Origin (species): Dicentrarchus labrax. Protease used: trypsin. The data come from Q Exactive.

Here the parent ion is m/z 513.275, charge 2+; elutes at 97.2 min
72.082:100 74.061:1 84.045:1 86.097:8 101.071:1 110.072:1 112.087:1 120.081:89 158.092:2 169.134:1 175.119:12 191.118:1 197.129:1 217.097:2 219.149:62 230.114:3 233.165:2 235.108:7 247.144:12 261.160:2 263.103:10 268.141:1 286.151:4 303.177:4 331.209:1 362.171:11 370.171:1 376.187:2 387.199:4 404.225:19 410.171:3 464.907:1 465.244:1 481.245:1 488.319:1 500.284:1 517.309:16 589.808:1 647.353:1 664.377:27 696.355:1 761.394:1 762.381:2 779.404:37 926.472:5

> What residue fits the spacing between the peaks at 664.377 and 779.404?
The gap is 115.027, which matches aspartate (D), residue mass 115.027.

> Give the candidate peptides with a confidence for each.
1) VFDFLTQR (prob. 99%)

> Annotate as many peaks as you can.
* 72.082 = imm. V
* 120.081 = imm. F
* 219.149 = a2
* 779.404 = y6
* 664.377 = y5
* 404.225 = y3
* 517.309 = y4
* 175.119 = y1
* 247.144 = b2
* 362.171 = b3
* 263.103 = internal-FD
* 86.097 = imm. L/I
* 235.108 = internal-FD-CO
* 926.472 = y7
* 286.151 = y2-NH3
* 303.177 = y2
* 387.199 = y3-NH3
* 410.171 = internal-FDF
* 230.114 = internal-TQ
* 376.187 = internal-DFL
* 261.160 = internal-FL
* 158.092 = y1-NH3
* 762.381 = y6-NH3
* 233.165 = internal-FL-CO
* 500.284 = y4-NH3
* 112.087 = imm. R-NH3
* 84.045 = imm. Q-NH3
* 761.394 = y6-H2O
* 101.071 = imm. Q
* 647.353 = y5-NH3
* 74.061 = imm. T

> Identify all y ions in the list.
y1, y2, y3, y4, y5, y6 and y7.

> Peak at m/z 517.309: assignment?
Peak m/z 517.309 -> y4: the last 4 residues (LTQR), charge 1+.

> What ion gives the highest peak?
That peak, m/z 72.082, is imm. V: the immonium ion of valine.

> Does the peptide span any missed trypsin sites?
Missed sites: 0.